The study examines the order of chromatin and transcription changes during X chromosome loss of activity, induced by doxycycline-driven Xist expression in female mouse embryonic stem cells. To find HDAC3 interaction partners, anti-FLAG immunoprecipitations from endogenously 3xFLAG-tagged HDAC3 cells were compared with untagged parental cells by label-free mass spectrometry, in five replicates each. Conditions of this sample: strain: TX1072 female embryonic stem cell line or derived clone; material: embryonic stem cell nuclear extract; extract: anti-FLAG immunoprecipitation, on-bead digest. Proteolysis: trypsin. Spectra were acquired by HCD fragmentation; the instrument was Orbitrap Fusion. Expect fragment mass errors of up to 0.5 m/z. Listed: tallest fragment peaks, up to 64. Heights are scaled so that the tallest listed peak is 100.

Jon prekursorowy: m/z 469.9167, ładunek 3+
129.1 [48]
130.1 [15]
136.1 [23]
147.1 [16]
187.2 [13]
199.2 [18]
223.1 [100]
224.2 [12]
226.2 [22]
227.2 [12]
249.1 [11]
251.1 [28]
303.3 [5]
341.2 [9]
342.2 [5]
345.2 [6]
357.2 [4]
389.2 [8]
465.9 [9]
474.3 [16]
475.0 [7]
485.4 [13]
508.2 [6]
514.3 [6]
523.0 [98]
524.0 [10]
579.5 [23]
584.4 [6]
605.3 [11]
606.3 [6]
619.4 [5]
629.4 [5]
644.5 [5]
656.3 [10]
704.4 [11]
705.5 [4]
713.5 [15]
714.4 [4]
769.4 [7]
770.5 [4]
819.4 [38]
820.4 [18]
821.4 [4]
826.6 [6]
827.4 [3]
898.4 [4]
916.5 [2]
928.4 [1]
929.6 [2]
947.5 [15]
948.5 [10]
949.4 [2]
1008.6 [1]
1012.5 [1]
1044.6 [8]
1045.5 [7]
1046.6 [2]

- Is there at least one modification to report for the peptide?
  Modifications to report: none.

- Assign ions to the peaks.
  * 147.1 = y(1)
* 389.2 = y(3)
* 605.3 = y(5)
* 303.3 = y(5)++
* 819.4 = y(7)
* 947.5 = y(8)
* 474.3 = y(8)++
* 1044.6 = y(9)
* 523.0 = y(9)++
* 579.5 = y(10)++
* 251.1 = b(2)
* 129.1 = y(1)-H2O
* 929.6 = y(8)-H2O
* 223.1 = a(2)
* 704.4 = y(6) or b(6)
* 136.1 = imm(Y)
* 820.4 = y(7) isotope
* 948.5 = y(8) isotope

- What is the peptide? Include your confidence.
  SYIPKDVSEIEK (0.99)

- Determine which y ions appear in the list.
  y1, y3, y5, y7, y8, y9 and y10.

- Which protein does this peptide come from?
  NEDD4-binding protein 2-like 2 (N4bp2, F8VQG7), residues 1168 to 1179.

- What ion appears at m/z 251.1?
  m/z 251.1 corresponds to b(2), i.e. the first 2 residues (SY), charge 1+.